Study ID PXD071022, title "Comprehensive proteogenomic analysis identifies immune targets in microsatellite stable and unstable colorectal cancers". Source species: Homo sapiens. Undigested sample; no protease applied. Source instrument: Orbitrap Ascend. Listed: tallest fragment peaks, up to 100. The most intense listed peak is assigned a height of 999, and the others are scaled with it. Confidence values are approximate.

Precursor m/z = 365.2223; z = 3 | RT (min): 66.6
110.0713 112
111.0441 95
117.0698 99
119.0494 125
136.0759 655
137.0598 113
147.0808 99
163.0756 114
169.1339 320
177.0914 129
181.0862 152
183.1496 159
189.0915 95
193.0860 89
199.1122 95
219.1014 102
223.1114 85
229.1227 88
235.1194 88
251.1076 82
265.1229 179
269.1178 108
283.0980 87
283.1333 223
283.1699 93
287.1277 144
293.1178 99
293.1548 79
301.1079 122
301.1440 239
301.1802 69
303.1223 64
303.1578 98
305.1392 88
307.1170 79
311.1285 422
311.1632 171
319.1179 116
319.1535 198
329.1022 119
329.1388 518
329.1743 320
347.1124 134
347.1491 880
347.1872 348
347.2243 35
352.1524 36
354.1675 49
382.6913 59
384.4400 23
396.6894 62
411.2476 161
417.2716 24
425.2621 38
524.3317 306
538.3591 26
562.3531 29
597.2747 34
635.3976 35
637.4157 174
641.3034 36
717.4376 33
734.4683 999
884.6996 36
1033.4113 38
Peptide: YPVPLIHRV, 99%
PTMs: none | Precursor error: +0.6 ppm | Share of listed intensity explained: 24% | Bond coverage: 5 of 8 | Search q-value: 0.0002 | Taxon: Homo sapiens | Measured neutral mass: 1092.645 Da
Assignments:
- 110.0713: immonium H
- 136.0759: immonium Y
- 411.2476: y3
- 417.2716: y7 2+
- 524.3317: y4
- 637.4157: y5
- 717.4376: y6-NH3
- 734.4683: y6